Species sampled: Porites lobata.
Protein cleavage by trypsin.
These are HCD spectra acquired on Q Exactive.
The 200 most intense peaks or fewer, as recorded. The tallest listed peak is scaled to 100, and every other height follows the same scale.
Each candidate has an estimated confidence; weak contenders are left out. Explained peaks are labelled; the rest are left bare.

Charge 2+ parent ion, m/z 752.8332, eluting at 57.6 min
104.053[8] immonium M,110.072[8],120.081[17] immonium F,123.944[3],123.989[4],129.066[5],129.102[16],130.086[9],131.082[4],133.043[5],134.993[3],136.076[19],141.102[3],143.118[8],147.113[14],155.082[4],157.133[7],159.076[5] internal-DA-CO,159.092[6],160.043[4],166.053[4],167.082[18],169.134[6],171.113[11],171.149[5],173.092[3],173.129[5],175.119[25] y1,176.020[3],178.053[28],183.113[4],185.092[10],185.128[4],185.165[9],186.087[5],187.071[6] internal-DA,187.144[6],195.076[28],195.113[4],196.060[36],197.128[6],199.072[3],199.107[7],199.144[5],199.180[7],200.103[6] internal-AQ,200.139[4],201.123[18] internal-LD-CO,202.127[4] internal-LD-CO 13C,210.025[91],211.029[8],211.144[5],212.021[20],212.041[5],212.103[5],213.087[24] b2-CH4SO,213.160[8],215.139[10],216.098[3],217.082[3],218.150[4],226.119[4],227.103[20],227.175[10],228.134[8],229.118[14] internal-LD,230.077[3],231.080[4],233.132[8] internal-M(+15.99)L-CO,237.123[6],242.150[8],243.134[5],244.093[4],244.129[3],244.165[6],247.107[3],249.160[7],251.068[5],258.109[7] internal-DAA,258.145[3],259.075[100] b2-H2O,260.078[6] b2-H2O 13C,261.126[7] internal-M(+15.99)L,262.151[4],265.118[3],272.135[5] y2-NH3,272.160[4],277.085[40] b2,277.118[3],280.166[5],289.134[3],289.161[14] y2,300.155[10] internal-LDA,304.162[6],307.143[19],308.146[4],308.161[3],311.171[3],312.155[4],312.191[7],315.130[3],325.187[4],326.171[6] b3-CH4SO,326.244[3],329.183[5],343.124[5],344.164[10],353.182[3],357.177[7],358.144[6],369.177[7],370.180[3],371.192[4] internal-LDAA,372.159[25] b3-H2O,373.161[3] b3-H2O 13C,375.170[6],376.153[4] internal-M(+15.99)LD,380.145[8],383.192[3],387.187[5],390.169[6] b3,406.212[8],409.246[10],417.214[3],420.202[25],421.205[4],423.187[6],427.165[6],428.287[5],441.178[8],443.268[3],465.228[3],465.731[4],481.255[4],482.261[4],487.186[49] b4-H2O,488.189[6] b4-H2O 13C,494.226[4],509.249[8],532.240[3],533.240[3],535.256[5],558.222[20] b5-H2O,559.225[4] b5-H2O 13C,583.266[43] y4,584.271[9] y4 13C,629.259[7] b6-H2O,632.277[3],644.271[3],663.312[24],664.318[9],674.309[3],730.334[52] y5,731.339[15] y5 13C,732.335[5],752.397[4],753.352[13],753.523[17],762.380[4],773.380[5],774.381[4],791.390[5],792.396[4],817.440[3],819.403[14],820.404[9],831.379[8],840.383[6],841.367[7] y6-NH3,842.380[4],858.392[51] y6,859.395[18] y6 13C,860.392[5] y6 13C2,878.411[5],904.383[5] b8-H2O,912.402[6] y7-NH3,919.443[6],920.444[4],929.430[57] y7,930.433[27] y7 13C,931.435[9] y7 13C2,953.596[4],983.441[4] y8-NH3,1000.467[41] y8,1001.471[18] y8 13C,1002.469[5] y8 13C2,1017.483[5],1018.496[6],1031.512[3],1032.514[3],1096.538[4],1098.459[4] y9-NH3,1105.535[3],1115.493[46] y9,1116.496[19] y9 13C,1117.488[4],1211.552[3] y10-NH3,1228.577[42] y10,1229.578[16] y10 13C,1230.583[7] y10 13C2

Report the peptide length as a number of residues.
Length: 12 residues.

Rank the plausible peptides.
* EM(+15.99)LDAAQFFM(+15.99)NR | 99%
Probably mixed in: VATYDLQPEMSAQGVGAEVC(+57.02)K [z=3] - y1 147.113, b2 171.113, b3 272.160, y2 307.143, y3 406.212, y4 535.256, y6 663.312, y7 762.380, b7 791.390, y8 819.403, b9 1017.483, y10 1018.496, y11 1105.535